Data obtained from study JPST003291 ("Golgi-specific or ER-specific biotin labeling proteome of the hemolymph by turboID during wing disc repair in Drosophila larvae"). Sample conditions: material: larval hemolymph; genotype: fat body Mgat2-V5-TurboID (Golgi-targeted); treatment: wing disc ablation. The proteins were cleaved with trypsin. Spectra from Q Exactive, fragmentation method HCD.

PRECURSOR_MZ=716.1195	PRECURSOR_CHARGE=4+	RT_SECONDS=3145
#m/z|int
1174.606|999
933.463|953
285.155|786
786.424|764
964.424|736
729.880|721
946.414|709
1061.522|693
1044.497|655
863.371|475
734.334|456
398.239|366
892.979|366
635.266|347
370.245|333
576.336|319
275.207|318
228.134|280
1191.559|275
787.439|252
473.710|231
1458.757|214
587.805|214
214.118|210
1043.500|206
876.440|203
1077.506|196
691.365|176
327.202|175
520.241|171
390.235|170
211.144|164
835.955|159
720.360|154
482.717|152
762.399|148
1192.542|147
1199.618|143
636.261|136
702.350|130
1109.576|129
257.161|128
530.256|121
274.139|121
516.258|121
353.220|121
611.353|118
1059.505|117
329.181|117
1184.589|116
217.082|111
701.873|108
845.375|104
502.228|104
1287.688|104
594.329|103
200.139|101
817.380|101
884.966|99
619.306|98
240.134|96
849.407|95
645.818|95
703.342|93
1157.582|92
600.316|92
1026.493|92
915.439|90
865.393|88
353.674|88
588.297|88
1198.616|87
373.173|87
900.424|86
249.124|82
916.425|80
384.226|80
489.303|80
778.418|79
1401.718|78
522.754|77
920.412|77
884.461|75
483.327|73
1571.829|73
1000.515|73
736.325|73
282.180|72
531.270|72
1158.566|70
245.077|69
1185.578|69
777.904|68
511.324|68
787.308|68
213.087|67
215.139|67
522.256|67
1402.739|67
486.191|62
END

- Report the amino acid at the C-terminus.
  K = lysine.

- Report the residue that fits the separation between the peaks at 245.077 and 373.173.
  gap=128.096; residue=lysine (K); residue mass=128.095

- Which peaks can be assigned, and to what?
  200.14 internal IN-CO
214.12 internal NV
215.14 internal TI
217.08 a2
228.13 internal IN
245.08 b2
275.21 y2
285.16 internal LGN
327.20 internal INV
329.18 internal TIN
373.17 b3
384.23 internal NVLG
390.24 y3
398.24 internal LGNI
473.71 b8-H2O 2+
482.72 b8 2+
489.30 y4
502.23 b4-H2O
520.24 b4
522.26 y10-H2O 2+
522.75 y10-NH3 2+
530.26 b9-H2O 2+
531.27 y10 2+
576.34 y5
587.81 y11 2+
635.27 b5
645.82 b11 2+
691.37 y6
702.35 b12 2+
729.88 y14 2+
734.33 b6
762.40 y7
777.90 y15-NH3 2+
786.42 y15 2+
835.96 y16 2+
845.38 b7-H2O
863.37 b7
876.44 y8
884.46 y17-NH3 2+
884.97 y17-NH3 2+ 13C
892.98 y17 2+
933.46 y9
946.41 b8-H2O
964.42 b8
1043.50 y10-H2O
1044.50 y10-NH3
1059.51 b9-H2O
1061.52 y10
1077.51 b9
1157.58 y11-NH3
1174.61 y11
1191.56 b10
1287.69 y12
1401.72 y13
1458.76 y14
1571.83 y15

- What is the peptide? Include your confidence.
  N[Deamidated]EKFDVETINVLGNIIQGNADSVDKK - highly likely

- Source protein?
  Larval serum protein 2 (Lsp2, Q24388), residues 342 to 367.

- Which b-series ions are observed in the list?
  b2, b3, b4, b5, b6, b7, b8, b9, b10, b11 and b12.

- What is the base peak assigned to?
  Identity of m/z 1174.606: y11 - the last 11 residues (IQGNADSVDKK), charge 1+.